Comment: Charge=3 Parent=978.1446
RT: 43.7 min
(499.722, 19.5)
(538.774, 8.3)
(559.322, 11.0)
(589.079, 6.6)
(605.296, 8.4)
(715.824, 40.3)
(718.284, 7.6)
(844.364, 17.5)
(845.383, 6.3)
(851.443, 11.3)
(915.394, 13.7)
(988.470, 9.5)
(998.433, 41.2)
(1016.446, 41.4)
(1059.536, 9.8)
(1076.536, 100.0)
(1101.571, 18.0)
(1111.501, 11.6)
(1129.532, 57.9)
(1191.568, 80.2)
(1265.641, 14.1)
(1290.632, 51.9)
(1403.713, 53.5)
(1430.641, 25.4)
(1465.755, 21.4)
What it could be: {"ATSDHAFNATIWDVLVDPEYQGQGLGK": "90%"}
Modified residues: none; Chemical formula: C131H194N34O43; Calculated monoisotopic mass: 2931.4039 Da; Error: +2.7 ppm; Intensity explained: 82%; Measured neutral mass: 2931.412 Da
Peak assignments: [(499.72, "b10-18(2+)"), (538.77, "y10(2+)"), (559.32, "y6"), (715.82, "b13(2+)"), (844.36, "b8"), (915.39, "b9"), (998.43, "b10-18"), (1016.45, "b10"), (1076.54, "y10"), (1129.53, "b11"), (1191.57, "y11"), (1290.63, "y12"), (1403.71, "y13"), (1430.64, "b13")]

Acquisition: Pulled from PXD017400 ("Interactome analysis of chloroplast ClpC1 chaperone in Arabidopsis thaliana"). This one is from Arabidopsis thaliana. Experimental condition: material: rosette leaf, StrepTactin affinity eluate. Digest: trypsin. MS/MS acquired on Q Exactive.